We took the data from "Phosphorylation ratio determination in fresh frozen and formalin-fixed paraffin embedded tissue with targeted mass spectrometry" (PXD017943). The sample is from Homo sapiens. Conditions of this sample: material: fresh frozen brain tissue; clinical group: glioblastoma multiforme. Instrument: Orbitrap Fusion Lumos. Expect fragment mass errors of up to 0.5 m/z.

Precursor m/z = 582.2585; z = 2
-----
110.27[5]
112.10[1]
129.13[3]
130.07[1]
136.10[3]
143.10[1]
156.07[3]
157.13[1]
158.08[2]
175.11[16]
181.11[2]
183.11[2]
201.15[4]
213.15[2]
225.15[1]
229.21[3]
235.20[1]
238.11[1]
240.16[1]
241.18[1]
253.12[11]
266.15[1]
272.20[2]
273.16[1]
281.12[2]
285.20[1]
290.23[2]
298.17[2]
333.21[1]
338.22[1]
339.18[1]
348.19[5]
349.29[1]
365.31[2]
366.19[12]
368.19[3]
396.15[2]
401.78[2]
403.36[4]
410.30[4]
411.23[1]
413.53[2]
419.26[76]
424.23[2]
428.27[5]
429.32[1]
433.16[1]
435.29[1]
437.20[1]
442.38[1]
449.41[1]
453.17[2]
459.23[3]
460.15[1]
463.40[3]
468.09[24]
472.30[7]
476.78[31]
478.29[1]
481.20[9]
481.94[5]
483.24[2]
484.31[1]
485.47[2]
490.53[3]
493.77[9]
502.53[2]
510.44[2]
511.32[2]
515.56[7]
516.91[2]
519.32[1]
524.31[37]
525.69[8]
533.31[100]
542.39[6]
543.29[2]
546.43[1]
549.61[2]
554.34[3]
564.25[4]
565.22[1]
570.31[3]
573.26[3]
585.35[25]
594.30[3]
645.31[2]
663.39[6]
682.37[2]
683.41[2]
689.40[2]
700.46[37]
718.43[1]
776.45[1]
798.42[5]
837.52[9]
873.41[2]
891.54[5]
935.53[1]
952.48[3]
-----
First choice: LDHDLS[Phospho]LDR, 0.99
Mods: phosphorylation on S6 | Elemental formula: C45H75N14O20P | Calculated monoisotopic mass: 1162.5020 Da | Intensity explained: 67% | Taxon: Homo sapiens | Neutral mass: 1162.502 Da | Order not fixed by the main ion series: none
Annotated peaks:
ion	m/z
y1	175.11
y2	290.23
y3	403.36
y4	570.31
y5	683.41
y6	798.42
y7++	468.09
y8++	525.69
b2	229.21
b3	366.19
b4	481.20
b5	594.30
y1-NH3	158.08
y4-H3PO4	472.30
y5-H3PO4	585.35
y6-H3PO4	700.46
y7-H3PO4	837.52
y7-H3PO4++	419.26
y8-H3PO4	952.48
y8-H3PO4++	476.78
b3-H2O	348.19
b6-H3PO4	663.39
b7-H3PO4	776.45
b8-H3PO4	891.54
a2	201.15
a4	453.17
p-H3PO4++	533.31
p-H2O++	573.26